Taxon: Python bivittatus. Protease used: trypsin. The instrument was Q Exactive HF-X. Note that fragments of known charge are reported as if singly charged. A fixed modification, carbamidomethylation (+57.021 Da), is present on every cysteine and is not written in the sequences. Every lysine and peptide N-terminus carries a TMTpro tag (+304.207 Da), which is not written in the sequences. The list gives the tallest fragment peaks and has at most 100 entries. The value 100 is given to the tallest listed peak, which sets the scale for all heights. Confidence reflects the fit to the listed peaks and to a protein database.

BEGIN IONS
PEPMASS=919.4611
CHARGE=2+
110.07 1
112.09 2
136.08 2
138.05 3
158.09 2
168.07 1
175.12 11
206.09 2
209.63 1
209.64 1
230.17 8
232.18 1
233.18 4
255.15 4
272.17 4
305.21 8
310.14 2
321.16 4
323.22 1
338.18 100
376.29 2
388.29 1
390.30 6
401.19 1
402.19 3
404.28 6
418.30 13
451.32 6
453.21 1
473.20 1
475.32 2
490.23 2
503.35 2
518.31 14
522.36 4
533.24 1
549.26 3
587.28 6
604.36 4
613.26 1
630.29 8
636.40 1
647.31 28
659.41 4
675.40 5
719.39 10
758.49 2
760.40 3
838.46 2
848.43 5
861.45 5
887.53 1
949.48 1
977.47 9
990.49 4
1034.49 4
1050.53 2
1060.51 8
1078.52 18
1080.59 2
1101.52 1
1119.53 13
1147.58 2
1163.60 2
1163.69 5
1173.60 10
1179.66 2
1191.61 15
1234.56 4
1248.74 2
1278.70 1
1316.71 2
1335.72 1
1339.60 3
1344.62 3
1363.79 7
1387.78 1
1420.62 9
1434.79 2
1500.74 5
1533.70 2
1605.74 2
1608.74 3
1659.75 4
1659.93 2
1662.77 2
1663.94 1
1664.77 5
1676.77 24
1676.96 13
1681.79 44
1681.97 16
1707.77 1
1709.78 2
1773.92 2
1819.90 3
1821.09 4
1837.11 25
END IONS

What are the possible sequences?
LGEDEETIPPDYR
Estimated probability: 99%

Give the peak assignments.
- y1, 175.12
- y2, 338.18
- y3, 453.21
- y5, 647.31
- y6, 760.40
- y7, 861.45
- y8, 990.49
- y9, 1119.53
- y10, 1234.56
- y12, 1420.62
- b1, 418.30
- b2, 475.32
- b3, 604.36
- b4, 719.39
- b5, 848.43
- b6, 977.47
- b7, 1078.52
- b8, 1191.61
- b11, 1500.74
- y1-NH3, 158.09
- y2-NH3, 321.16
- y4-NH3, 533.24
- y5-NH3, 630.29
- y9-H2O, 1101.52
- b7-H2O, 1060.51
- b8-H2O, 1173.60
- a1, 390.30
- a6, 949.48
- a7, 1050.53
- PPD internal, 310.14
- PPDY internal, 473.20
- R-NH3 immonium, 112.09
- Y immonium, 136.08
- whole tag, 305.21

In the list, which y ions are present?
y1, y2, y3, y5, y6, y7, y8, y9, y10 and y12.

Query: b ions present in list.
b1, b2, b3, b4, b5, b6, b7, b8 and b11.

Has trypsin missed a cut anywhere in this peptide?
No site was missed.